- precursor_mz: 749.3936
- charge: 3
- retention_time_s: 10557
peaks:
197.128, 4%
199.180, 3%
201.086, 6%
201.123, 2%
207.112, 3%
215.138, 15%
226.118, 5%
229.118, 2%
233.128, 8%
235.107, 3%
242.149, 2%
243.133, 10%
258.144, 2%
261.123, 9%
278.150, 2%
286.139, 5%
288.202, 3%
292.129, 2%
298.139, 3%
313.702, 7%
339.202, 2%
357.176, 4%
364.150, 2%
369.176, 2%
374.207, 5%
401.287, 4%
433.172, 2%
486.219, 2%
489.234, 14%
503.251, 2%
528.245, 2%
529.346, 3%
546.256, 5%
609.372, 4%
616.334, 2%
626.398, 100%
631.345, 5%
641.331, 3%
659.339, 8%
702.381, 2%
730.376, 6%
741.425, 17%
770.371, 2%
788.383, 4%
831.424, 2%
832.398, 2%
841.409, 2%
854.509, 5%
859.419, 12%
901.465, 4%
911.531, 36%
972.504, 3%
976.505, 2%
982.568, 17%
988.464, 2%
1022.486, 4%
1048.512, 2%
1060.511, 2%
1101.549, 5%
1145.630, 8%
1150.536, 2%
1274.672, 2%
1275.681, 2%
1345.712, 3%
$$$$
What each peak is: {"201.09": "AE internal", "201.12": "LD-CO internal", "207.11": "YA-CO internal", "215.14": "a2", "226.12": "PQ internal", "229.12": "LD internal", "233.13": "PY-CO internal", "235.11": "YA internal", "242.15": "QL internal", "243.13": "b2", "261.12": "PY internal", "286.14": "LDG internal", "288.20": "y2", "292.13": "YAG internal", "313.70": "y5 2+", "339.20": "PQL internal", "357.18": "DGIA internal", "364.15": "AEY internal", "374.21": "PYL internal", "401.29": "y3", "489.23": "PYLD internal", "503.25": "b4", "529.35": "y4", "546.26": "PYLDG internal", "609.37": "y5-NH3", "616.33": "b5", "626.40": "y5", "659.34": "PYLDGI internal", "741.43": "y6", "770.37": "b7-H2O", "788.38": "b7", "854.51": "y7", "901.47": "b8", "911.53": "y8", "972.50": "b9", "982.57": "y9", "1101.55": "b10", "1145.63": "y10", "1274.67": "y11", "1275.68": "y11 isotope", "1345.71": "y12"}
Possible sequences: {"LEPYLDGIAEYAGLDPQLLR": "99%"}
Modifications: none
Formula: C103H160N24O32
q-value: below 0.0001
Protein match: Polysulfide reductase, subunit A, putative (CT0496, Q8KF36)
Organism: Chlorobaculum tepidum

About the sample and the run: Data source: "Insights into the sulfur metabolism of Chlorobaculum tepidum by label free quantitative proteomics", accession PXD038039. Origin (species): Chlorobaculum tepidum TLS. Sample details: material: whole cell lysate; time: 20 hours post incubation. Protein cleavage by trypsin. Fragmentation: HCD.